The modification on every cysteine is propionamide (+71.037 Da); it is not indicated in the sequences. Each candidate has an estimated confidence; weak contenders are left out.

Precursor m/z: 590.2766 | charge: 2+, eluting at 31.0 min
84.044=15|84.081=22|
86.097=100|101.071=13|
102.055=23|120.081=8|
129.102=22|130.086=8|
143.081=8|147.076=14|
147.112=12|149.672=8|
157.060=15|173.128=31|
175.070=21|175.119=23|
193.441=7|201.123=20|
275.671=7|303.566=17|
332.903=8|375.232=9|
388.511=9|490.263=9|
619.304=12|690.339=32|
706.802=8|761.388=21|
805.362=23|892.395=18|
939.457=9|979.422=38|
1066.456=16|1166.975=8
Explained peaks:
imm L/I: 86.097
y9: 979.422
y6: 690.339
a2: 173.128
imm E: 102.055
y7: 805.362
y1: 175.119
internal SS: 175.070
b2: 201.123
y8: 892.395
y10: 1066.456
internal SS-H2O: 157.060
imm E-H2O: 84.044
internal SS-CO: 147.076
y5: 619.304
y4: 490.263
y3: 375.232
Assignment: LSSSDAEDSLR (very high)
Monoisotopic mass: 1178.5415 Da
Mass error: -2.4 ppm
Backbone bonds with an ion: 9 of 10
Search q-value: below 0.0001
Protein: GPI inositol-deacylase (PGAP1, A0AAA9TUT1)
Residues: 804-814
Organism: Bos taurus
Measured neutral mass: 1178.539 Da
Stretches of unproven order: S9-L10

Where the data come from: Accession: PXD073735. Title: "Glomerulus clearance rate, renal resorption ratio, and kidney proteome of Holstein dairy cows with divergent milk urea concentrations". The sample was obtained from Bos taurus. The sample: strain: German Holstein; material: kidney cortex and medulla; medium: total mixed ration, 15% crude protein. The sample was digested using trypsin. Tandem mass spectra were obtained on Q Exactive HF.